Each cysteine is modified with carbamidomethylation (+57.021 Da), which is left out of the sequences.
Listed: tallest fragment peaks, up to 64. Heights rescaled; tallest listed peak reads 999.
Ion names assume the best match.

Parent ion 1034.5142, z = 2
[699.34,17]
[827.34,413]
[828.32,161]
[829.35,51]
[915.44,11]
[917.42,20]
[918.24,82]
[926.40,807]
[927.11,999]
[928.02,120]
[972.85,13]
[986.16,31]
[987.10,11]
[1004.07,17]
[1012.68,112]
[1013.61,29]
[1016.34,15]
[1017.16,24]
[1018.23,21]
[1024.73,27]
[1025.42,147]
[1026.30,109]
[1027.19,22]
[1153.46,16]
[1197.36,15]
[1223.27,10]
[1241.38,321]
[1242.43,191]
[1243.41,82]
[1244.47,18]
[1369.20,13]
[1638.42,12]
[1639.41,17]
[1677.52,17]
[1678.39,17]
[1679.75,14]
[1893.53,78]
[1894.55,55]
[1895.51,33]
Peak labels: {"y18²⁺": 926.40, "y8": 827.34, "b12": 1241.38, "b12 13C": 1242.43, "y8 13C": 828.32, "prec-H2O²⁺": 1025.42, "b19": 1893.53, "b19 13C": 1894.55, "b17": 1679.75}
Candidate sequences:
#1 TDGRPQLFGPGDGAPVNVDR (high, 90%)
Molecular formula: C88H138N28O30
Monoisotopic mass: 2067.0134 Da
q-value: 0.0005
Order taken from the database: T1-D2, G3-D12, G13-N17, V18-D19

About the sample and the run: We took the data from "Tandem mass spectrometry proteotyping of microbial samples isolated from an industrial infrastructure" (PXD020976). Peptides were generated by digestion with trypsin. The measurements were made on LTQ Orbitrap. Fragments were measured at unit resolution, so match them within 0.5 m/z.